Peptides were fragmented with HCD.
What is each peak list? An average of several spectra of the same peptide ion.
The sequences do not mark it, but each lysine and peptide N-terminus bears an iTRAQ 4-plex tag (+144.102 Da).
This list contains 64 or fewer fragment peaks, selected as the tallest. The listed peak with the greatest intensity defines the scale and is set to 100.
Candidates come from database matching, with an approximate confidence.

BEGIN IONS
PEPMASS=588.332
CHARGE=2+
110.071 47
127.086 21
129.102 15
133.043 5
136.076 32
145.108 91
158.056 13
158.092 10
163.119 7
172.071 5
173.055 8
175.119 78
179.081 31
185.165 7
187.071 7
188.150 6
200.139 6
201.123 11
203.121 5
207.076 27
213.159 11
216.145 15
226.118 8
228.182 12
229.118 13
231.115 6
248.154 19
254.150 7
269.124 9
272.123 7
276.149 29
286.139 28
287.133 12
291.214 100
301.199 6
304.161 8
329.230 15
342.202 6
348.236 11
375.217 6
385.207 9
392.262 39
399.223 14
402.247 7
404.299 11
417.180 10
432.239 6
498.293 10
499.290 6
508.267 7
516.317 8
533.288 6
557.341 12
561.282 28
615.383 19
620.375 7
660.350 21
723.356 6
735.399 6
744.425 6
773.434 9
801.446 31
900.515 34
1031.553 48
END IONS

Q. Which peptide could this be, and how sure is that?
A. MVGEVLVER
Chance of being right: 0.99
Other possibilities: none

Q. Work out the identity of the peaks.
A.
175.119 → y(1)
304.161 → y(2)
516.317 → y(4)
615.383 → y(5)
744.425 → y(6)
801.446 → y(7)
900.515 → y(8)
276.149 → b(1)
375.217 → b(2)
432.239 → b(3)
561.282 → b(4)
660.350 → b(5)
773.434 → b(6)
158.092 → y(1)-NH3
287.133 → y(2)-NH3
499.290 → y(4)-NH3
248.154 → a(1)
533.288 → a(4)
286.139 → int VGE
342.202 → int EVL
385.207 → int VGEV
399.223 → int GEVL
145.108 → cleaved tag

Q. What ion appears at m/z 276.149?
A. The peak at m/z 276.149 comes from b(1), that is, the first residue (M), charge 1+.

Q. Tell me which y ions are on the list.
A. y1, y2, y4, y5, y6, y7 and y8.